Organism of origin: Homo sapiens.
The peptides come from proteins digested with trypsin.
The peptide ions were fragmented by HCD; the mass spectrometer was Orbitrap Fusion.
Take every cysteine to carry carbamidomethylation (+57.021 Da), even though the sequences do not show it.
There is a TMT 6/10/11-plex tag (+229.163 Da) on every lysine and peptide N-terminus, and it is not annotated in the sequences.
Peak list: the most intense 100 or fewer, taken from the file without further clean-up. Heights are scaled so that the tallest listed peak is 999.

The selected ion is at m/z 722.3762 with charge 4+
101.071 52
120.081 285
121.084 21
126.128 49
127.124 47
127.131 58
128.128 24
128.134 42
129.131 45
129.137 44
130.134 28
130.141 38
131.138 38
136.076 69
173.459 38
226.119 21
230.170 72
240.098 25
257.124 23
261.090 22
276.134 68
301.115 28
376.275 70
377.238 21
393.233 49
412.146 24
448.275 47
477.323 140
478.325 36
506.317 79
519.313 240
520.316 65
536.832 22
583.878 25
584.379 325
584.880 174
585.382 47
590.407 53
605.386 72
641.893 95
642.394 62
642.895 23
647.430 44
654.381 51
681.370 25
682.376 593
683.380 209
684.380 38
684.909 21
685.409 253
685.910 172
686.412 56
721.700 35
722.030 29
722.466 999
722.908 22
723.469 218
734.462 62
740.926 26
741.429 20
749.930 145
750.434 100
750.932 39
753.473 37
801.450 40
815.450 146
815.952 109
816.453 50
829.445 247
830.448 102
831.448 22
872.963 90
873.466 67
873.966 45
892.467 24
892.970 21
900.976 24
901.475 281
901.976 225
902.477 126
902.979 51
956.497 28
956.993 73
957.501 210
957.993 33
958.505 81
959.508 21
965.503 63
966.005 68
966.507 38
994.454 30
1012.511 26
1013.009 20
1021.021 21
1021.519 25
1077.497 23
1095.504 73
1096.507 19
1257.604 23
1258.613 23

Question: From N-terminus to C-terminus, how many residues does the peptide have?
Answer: 19 residues.

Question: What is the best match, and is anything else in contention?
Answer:
  FAAYFQQGDMESN(deam)GKYITK (98%)

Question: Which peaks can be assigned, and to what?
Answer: 101.071: immonium Q, 120.081: immonium F, 121.084: immonium F M+1, 126.128: reporter ion, 127.124: reporter ion, 127.131: reporter ion, 128.128: reporter ion, 128.134: reporter ion, 129.131: reporter ion, 129.137: reporter ion, 130.134: reporter ion, 130.141: reporter ion, 131.138: reporter ion, 136.076: immonium Y, 230.170: intact tag, 257.124: int QQ, 261.090: int ME, 276.134: int FQ, 301.115: int QGD, 376.275: y1+, 377.238: b1+, 448.275: b2+, 477.323: y2+, 478.325: y2+ M+1, 519.313: b3+, 520.316: b3+ M+1, 584.379: y6++, 584.880: y6++ M+1, 585.382: y6++ M+2, 590.407: y3+, 641.893: y7++, 642.394: y7++ M+1, 642.895: y7++ M+2, 654.381: a4+, 682.376: b4+, 683.380: b4+ M+1, 684.380: b4+ M+2, 685.409: y8++, 685.910: y8++ M+1, 686.412: y8++ M+2, 740.926: y9-H2O++, 741.429: y9-H2O++ M+1, 749.930: y9++, 750.434: y9++ M+1, 750.932: y9++ M+2, 753.473: y4+, 801.450: a5+, 815.450: y10++, 815.952: y10++ M+1, 816.453: y10++ M+2, 829.445: b5+, 830.448: b5+ M+1, 831.448: b5+ M+2, 872.963: y11++, 873.466: y11++ M+1, 873.966: y11++ M+2, 892.467: y12-H2O++, 892.970: y12-H2O++ M+1, 901.475: y12++, 901.976: y12++ M+1, 902.477: y12++ M+2, 902.979: y12++ M+3, 956.497: y13-H2O++, 956.993: y13-NH3++, 957.501: b6+, 958.505: b6+ M+1, 959.508: b6+ M+2, 965.503: y13++, 966.005: y13++ M+1, 966.507: y13++ M+2, 1021.021: y14-NH3++, 1021.519: y14-NH3++ M+1, 1257.604: b9+, 1258.613: b9+ M+1

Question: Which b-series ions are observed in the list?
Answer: b1, b2, b3, b4, b5, b6 and b9.